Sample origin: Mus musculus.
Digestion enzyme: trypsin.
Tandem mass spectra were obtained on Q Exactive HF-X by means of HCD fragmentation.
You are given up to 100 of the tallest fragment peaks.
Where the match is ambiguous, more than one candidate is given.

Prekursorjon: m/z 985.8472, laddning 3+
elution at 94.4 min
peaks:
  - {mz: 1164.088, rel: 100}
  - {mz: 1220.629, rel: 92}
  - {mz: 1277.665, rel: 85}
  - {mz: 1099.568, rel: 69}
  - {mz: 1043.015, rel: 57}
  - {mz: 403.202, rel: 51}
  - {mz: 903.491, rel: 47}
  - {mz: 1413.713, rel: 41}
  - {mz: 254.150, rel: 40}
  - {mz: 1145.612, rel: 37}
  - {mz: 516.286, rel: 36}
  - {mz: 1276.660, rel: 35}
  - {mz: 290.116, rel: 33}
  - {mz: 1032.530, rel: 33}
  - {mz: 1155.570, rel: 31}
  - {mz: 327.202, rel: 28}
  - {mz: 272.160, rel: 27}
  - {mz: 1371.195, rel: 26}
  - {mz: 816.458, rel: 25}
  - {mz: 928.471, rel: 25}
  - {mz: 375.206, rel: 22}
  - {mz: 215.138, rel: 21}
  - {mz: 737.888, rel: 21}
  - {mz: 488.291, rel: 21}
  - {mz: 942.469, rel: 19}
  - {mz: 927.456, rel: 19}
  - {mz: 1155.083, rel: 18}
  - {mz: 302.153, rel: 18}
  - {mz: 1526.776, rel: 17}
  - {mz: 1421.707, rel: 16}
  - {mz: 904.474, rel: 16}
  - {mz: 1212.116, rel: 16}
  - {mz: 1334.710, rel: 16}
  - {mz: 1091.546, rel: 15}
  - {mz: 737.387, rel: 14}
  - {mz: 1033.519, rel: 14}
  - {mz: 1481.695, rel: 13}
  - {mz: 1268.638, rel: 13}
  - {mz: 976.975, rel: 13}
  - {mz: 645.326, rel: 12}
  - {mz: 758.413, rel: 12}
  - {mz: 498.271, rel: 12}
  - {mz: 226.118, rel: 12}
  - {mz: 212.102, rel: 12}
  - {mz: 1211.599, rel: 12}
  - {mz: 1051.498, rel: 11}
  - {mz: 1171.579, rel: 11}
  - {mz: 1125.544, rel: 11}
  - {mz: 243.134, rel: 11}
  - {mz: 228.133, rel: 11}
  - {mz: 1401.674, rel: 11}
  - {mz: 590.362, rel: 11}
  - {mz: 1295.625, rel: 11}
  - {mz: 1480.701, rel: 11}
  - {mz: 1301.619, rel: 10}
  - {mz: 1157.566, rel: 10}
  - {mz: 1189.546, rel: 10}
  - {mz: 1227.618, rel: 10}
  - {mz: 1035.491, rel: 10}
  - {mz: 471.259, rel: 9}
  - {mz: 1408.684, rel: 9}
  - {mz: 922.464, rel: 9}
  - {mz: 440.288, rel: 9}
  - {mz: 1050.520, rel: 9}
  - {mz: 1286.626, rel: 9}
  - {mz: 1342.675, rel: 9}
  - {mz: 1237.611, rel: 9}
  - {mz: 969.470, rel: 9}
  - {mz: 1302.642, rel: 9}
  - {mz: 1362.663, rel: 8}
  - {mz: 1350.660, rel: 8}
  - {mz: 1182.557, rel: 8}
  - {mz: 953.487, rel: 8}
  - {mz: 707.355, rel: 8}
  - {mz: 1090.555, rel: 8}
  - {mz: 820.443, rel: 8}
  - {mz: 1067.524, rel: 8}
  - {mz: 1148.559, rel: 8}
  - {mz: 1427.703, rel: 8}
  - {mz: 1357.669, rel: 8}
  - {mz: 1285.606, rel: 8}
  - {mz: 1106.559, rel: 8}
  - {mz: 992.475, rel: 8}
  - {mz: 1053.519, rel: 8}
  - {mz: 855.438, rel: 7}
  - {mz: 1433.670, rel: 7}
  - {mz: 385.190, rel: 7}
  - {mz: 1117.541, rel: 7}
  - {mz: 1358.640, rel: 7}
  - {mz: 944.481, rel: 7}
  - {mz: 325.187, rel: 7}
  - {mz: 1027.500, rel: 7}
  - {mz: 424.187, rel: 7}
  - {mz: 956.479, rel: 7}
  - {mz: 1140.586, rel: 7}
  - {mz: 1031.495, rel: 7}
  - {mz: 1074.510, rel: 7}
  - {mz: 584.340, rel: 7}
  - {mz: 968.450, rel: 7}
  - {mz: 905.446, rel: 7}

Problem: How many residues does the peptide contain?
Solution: Its length is 26 residues.

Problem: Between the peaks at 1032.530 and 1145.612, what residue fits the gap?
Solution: The two peaks differ by 113.082; this matches leucine or isoleucine (L/I), residue mass 113.084.

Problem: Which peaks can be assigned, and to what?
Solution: 590.36: y5; 816.46: y7 +PE; 903.49: y8 +S; 1032.53: y9 +E; 1145.61: y10 +L; 1276.66: y11 +M; 1413.71: y12 +H; 707.36: y12²⁺; 1526.78: y13 +L; 820.44: y14²⁺ +L; 928.47: y16²⁺ +SE; 1043.02: y18²⁺ +DN; 1099.57: y19²⁺ +I; 1164.09: y20²⁺ +E; 1220.63: y21²⁺ +L; 1342.68: y23²⁺ +ML; 1371.20: y24²⁺ +G; 1421.71: y25²⁺ +T; 215.14: b2 +IT; 272.16: b3 +G; 403.20: b4 +M; 516.29: b5 +L; 758.41: b7 +LE; 976.98: y17-NH3²⁺; 1090.56: y19-H2O²⁺; 1155.08: y20-H2O²⁺; 1155.57: y20-NH3²⁺; 1211.60: y21-H2O²⁺; 1212.12: y21-NH3²⁺; 1268.64: y22-NH3²⁺; 1362.66: y24-NH3²⁺; 254.15: b3-H2O; 385.19: b4-H2O; 498.27: b5-H2O; 953.49: b17-H2O²⁺; 375.21: a4; 488.29: a5; 243.13: LE internal; 290.12: TGM internal; 302.15: GML internal

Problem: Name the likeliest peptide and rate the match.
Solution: ITGMLLEIDNSELLHMLESPESLRSK
Match confidence: very high
Not ruled out: n/a

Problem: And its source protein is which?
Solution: Polyadenylate-binding protein 1 (Pabpc1, P29341), residues 581 to 606; the same sequence is also encoded elsewhere (other genes: 1).

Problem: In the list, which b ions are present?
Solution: b2, b3, b4, b5 and b7.

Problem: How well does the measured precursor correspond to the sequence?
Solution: Theory gives m/z 985.8437; the error is then +3.5 ppm.

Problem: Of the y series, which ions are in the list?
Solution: y5, y7, y8, y9, y10, y11, y12, y13, y14, y16, y18, y19, y20, y21, y23, y24 and y25.